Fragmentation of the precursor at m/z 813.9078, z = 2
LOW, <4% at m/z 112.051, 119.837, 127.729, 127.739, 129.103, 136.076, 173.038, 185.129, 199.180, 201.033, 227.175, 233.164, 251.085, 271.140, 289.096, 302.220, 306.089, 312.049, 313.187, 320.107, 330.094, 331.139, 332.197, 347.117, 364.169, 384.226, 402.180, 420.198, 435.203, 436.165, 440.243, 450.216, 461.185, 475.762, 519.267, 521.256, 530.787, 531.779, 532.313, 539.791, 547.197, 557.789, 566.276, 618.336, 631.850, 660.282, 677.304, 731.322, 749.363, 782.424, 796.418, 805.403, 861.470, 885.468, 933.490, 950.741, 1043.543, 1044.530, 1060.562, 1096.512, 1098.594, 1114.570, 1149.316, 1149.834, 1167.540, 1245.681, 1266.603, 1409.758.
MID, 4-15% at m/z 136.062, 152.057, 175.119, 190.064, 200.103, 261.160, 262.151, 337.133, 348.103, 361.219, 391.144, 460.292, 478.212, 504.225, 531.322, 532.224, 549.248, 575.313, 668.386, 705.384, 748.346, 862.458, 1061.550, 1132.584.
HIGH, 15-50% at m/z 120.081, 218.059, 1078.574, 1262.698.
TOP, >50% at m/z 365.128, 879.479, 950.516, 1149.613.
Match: NCFLAQAPNHAVVSR
Match confidence: 90%
Chemical formula: C70H111N23O20S
Calculated monoisotopic mass: 1625.8096 Da
Precursor error: -5.3 ppm
Bonds covered: 13 of 14
Observed mass: 1625.801 Da
Residues the ladder does not order: N1-C2
Annotated peaks:
y1	175.119
y2	262.151
y3	361.219
y4	460.292
y5	531.322
y6	668.386
y7	782.424
y8	879.479
y8^2	440.243
y9	950.516
y9^2	475.762
y10	1078.574
y10^2	539.791
y11	1149.613
y11^2	575.313
y12	1262.698
y12^2	631.850
y13	1409.758
y13^2	705.384
b2	218.059
b3	365.128
b4	478.212
b5	549.248
b6	677.304
b7	748.346
b11	1167.540
b12	1266.603
y8-18	861.470
y8-17	862.458
y9-17	933.490
y10-18	1060.562
y10-17	1061.550
y10-18^2	530.787
y11-17	1132.584
b2-17	201.033
b3-18	347.117
b3-17	348.103
b4-17	461.185
b5-17	532.224
b6-17	660.282
b7-17	731.322
a2	190.064
a3	337.133
a4	450.216
a5	521.256
precursor-17^2	805.403
internal-LA	185.129
internal-AQ	200.103
internal-FL-28	233.164
internal-CF	251.085
internal-FL	261.160
internal-AQA	271.140
internal-LAQ	313.187
internal-FLA	332.197
internal-CFL	364.169
internal-LAQA	384.226
internal-APNH	420.198
internal-CFLA	435.203
internal-PNHAV	519.267
internal-PNHAVV	618.336
immonium F	120.081

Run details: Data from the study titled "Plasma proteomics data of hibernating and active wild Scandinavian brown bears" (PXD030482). The sample was prepared from Ursus arctos arctos. Recorded for this sample: material: blood plasma (EDTA); extract: 50K MWCO filter permeate. Enzymatic digestion was performed using trypsin. Instrument = Q Exactive HF; fragmentation = HCD.